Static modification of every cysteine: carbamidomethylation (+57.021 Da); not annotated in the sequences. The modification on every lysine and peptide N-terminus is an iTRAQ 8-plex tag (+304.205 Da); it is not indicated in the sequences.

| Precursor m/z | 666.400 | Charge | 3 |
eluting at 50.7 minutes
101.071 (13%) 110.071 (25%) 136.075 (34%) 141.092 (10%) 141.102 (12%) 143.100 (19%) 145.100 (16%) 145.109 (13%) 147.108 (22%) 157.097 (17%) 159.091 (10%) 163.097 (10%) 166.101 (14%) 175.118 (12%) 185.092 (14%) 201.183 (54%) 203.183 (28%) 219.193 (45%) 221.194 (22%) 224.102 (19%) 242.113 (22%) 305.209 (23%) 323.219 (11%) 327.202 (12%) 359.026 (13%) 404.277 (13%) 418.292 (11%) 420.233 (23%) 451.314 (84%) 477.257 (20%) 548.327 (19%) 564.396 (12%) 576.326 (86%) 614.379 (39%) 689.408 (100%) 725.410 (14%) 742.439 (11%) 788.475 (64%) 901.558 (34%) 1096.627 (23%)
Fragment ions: 451.314: y1 +K | 614.379: y2 +Y | 742.439: y3 +Q | 1096.627: y7 | 689.408: b4 | 788.475: b5 +V | 901.558: b6 +L | 725.410: y3-NH3 | 224.102: int. PSG-H2O | 242.113: int. PSG | 101.071: immonium Q | 136.075: immonium Y | 305.209: tag ion
Sequence: EGVVVLPSGLQYK (99%)
Molecular formula: C78[13C]14H153N21[15N]2O25 | Matched intensity: 46% | Bonds covered: 6 of 12 | Observed mass: 1996.178 Da

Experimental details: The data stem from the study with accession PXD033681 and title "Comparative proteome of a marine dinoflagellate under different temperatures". The specimen is from Prorocentrum donghaiense. The study asks how temperature changes the proteome of the marine dinoflagellate Prorocentrum donghaiense. Cultures were acclimated semi-continuously at 19, 22, 25 and 28 °C, and two biological replicates per temperature were combined in one iTRAQ 8-plex set that was fractionated before LC-MS/MS. The proteins underwent trypsin digestion. Run on Q Exactive, fragmented with HCD.